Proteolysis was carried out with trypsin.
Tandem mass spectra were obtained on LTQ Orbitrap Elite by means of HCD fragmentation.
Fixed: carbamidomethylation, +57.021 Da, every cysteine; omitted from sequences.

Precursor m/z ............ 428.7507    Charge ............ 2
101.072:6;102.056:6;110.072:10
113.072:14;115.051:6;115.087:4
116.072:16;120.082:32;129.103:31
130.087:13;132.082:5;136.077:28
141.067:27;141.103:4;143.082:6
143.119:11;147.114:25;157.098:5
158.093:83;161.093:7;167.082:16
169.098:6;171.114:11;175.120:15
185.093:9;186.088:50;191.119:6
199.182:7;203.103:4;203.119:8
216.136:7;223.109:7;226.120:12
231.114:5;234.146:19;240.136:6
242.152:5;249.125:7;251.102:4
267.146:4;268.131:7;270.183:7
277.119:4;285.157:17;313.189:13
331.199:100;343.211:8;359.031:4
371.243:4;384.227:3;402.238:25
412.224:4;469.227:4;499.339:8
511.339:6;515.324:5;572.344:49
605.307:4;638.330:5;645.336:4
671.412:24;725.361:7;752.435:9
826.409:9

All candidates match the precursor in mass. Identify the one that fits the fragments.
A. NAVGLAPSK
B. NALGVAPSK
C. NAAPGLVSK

A - NAVGLAPSK.

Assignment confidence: 99%
Fragment annotation: 129.103 (y1-H2O) | 130.087 (y1-NH3) | 141.103 (internal AP-CO) | 143.119 (internal AV-CO) | 147.114 (y1) | 157.098 (internal VG) | 158.093 (a2) | 167.082 (internal PS-H2O) | 169.098 (internal AP) | 171.114 (internal AV) | 185.093 (internal PS) | 186.088 (b2) | 216.136 (y2-H2O) | 234.146 (y2) | 242.152 (internal GLA) | 267.146 (b3-H2O) | 268.131 (b3-NH3) | 270.183 (internal VGL) | 285.157 (b3) | 313.189 (y3-H2O) | 331.199 (y3) | 384.227 (y4-H2O) | 402.238 (y4) | 515.324 (y5) | 572.344 (y6) | 671.412 (y7)